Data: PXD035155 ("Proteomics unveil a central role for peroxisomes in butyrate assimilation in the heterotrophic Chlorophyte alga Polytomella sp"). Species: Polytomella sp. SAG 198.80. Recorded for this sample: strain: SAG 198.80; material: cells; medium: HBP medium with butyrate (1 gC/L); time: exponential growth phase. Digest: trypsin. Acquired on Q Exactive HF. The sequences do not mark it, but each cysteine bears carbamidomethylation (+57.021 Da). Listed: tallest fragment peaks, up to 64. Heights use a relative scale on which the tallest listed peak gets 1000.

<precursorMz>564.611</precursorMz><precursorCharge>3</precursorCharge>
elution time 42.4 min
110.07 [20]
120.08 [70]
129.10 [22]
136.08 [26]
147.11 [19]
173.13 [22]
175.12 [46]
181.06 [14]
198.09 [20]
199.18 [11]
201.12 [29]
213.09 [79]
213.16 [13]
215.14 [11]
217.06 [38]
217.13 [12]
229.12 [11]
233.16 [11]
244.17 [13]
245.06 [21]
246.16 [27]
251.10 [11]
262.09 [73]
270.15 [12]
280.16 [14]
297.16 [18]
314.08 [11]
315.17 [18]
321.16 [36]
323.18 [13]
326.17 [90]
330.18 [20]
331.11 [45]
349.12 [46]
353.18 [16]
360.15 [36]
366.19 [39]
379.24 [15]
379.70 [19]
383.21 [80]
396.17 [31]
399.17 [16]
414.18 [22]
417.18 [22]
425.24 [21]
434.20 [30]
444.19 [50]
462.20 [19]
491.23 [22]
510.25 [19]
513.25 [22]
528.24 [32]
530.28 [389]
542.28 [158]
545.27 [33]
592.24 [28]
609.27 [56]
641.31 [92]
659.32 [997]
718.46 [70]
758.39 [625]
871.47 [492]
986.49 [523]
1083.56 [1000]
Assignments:
| m/z | ion |
|---|---|
| 110.07 | imm(H) |
| 120.08 | imm(F) |
| 173.13 | SI-CO internal |
| 175.12 | y1 |
| 198.09 | b2-CH4SO |
| 201.12 | SI internal |
| 213.09 | PD internal |
| 213.16 | LV internal |
| 229.12 | DL internal |
| 245.06 | b2-NH3 |
| 246.16 | y2 |
| 262.09 | b2 |
| 297.16 | NSI-H2O internal |
| 315.17 | NSI internal |
| 321.16 | y5-H2O++ |
| 326.17 | PDL internal |
| 331.11 | b3-H2O |
| 349.12 | b3 |
| 360.15 | FPD internal |
| 366.19 | y3-NH3 |
| 379.70 | y6++ |
| 383.21 | y3 |
| 396.17 | EFH-H2O internal |
| 414.18 | EFH internal |
| 425.24 | PDLV internal |
| 434.20 | a4 |
| 444.19 | b4-H2O |
| 462.20 | b4 |
| 513.25 | y4-NH3 |
| 530.28 | y4 |
| 542.28 | y9++ |
| 545.27 | b5-CH4SO |
| 592.24 | b5-NH3 |
| 609.27 | b5 |
| 641.31 | y5-H2O |
| 659.32 | y5 |
| 758.39 | y6 |
| 871.47 | y7 |
| 986.49 | y8 |
| 1083.56 | y9 |
Assignment: M(+15.99)NSIFPDLVEFHAR (high, 99%)
Elemental formula: C76H114N20O22S; Share of listed intensity explained: 92%; Bond coverage: 12 of 13; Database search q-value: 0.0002; Protein match: glutathione transferase (PPAR00522_LOCUS13798, A0A7S0V6R1); Position in protein: 178-191; Measured neutral mass: 1690.811 Da